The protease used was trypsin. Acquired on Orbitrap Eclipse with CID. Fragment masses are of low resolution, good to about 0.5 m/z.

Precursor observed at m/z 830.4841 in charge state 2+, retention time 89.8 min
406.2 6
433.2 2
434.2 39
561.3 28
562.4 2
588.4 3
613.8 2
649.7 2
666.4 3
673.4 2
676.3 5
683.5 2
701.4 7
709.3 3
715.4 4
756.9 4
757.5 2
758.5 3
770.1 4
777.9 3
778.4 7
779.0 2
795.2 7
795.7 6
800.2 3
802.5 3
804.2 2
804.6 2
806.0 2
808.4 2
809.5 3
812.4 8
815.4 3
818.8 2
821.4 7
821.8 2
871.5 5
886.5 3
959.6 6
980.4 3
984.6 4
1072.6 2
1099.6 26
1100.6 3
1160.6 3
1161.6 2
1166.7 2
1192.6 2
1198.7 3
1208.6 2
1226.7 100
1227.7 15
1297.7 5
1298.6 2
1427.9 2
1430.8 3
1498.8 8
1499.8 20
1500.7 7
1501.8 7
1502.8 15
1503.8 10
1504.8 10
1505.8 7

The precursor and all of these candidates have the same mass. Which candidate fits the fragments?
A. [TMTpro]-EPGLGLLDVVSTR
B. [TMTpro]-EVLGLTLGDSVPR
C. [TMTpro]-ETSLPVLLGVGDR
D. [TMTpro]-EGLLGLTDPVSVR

Option A: [TMTpro]-EPGLGLLDVVSTR. The number of matched b and y ions is 15 for A, 3 for B, 3 for C and 4 for D.

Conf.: almost certain, 99%
Marked peaks: a1 at 406.2; b1 at 434.2; y5 at 561.3; y5 iso1 at 562.4; b3 at 588.4; a4 at 673.4; y6 at 676.3; b4-H2O at 683.5; b4 at 701.4; b5 at 758.5; b6 at 871.5; y9 at 959.6; b7 at 984.6; y10 at 1072.6; b8 at 1099.6; b8 iso1 at 1100.6; b9 at 1198.7; y12 at 1226.7; y12 iso1 at 1227.7; b10 at 1297.7; b10 iso1 at 1298.6